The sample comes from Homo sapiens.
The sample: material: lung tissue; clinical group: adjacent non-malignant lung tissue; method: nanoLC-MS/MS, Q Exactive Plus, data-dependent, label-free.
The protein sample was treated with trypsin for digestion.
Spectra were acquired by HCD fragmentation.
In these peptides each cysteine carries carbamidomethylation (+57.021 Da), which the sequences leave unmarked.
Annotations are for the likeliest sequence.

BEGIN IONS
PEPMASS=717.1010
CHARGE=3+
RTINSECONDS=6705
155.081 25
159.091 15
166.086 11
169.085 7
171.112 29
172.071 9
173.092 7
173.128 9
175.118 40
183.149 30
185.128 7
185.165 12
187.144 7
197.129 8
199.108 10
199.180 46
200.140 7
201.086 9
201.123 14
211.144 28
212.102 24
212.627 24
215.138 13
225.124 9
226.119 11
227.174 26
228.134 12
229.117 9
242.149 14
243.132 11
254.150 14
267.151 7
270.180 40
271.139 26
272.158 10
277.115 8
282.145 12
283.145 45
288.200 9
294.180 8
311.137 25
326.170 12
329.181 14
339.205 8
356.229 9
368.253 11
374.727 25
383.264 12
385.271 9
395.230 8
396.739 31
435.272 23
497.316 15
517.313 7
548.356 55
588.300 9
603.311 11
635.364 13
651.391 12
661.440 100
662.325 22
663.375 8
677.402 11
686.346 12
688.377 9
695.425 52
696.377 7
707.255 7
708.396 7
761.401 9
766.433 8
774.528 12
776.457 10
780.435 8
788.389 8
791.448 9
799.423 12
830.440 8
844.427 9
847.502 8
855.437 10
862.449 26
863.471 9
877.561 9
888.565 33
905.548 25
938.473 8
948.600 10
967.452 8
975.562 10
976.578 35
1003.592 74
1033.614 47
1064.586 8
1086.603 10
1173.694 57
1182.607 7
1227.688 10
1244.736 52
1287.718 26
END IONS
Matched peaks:
171.112	int. GL
175.118	y1
183.149	int. LP-CO
185.128	int. IA
199.108	int. PT
199.180	int. II-CO
200.140	a2
201.123	int. LD-CO
211.144	int. LP
227.174	int. II
228.134	b2
229.117	int. LD
242.149	int. IAG
288.200	y2
339.205	b6-H2O^2
396.739	b7^2
435.272	y3
497.316	b4
517.313	b10^2
548.356	y4
661.440	y5
677.402	b6-H2O
688.377	b13^2
695.425	b6
774.528	y6
877.561	a8
888.565	y7
905.548	b8
948.600	a9
976.578	b9
1003.592	y8
1033.614	b10
1173.694	y10
1227.688	y11-NH3
1244.736	y11
Candidate sequences:
  INRLPTPIAGLDNIILFLR, very high
Theoretical neutral mass: 2148.2783 Da; Error: +1.3 ppm; Matched intensity: 54%; Measured neutral mass: 2148.281 Da; Stretches of unproven order: I1-N2, R3-L4, P5-T6